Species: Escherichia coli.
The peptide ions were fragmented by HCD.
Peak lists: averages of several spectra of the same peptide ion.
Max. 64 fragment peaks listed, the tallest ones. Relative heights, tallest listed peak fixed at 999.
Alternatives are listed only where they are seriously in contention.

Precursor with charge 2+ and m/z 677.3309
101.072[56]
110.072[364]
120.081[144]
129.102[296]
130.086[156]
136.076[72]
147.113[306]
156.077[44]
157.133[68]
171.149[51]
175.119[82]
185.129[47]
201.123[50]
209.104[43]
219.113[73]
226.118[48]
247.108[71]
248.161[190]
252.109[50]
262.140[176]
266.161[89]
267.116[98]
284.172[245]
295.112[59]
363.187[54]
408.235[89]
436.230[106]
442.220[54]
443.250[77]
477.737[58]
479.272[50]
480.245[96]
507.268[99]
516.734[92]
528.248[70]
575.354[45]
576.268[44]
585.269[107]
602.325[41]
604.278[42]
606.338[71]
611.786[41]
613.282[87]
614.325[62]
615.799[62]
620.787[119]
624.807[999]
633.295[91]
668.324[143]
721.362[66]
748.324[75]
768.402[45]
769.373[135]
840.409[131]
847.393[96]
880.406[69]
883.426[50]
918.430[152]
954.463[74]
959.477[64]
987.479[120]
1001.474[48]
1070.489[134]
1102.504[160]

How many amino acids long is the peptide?
It has 13 residues.

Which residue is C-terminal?
Lysine [K].

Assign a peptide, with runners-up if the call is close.
LAGGHAVDFSDHK
How sure: very strong

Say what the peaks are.
110.072 imm. H, 120.081 imm. F, 129.102 y1-H2O, 130.086 y1-NH3, 147.113 y1, 157.133 a2, 185.129 b2, 252.109 GGH internal, 266.161 y2-H2O, 284.172 y2, 408.235 a5, 436.230 b5, 479.272 a6, 507.268 b6, 528.248 y9^2, 576.268 y11-H2O^2, 585.269 y11^2, 604.278 b12^2, 606.338 b7, 611.786 y12-H2O^2, 620.787 y12^2, 633.295 y5, 668.324 precursor-H2O^2, 721.362 b8, 748.324 y6, 847.393 y7, 918.430 y8, 1070.489 b11

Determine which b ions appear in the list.
b2, b5, b6, b7, b8, b11 and b12.

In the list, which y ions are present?
y1, y2, y5, y6, y7, y8, y9, y11 and y12.